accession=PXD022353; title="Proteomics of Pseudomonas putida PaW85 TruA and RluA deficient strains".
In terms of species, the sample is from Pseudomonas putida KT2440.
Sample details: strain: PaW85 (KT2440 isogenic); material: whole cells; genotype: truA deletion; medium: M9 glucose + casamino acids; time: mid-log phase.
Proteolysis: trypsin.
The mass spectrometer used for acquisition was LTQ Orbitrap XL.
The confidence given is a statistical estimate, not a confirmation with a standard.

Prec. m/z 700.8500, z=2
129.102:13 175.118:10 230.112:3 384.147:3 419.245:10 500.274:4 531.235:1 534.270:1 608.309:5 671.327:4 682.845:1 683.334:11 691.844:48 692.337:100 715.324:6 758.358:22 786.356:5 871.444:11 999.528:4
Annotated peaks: y1 (175.118), b4-18 (384.147), y3 (419.245), y8^2+ (500.274), y4 (534.270), y10^2+ (608.309), y5 (671.327), precursor-18^2+ (691.844), precursor-17^2+ (692.337), y6 (758.358), y7 (871.444), y8 (999.528)
Potential peptides:
* QGTDKLSHDLMR (very strong)
Chemical formula: C57H97N19O20S
Intensity explained: 84%
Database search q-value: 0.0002
Organism: Pseudomonas putida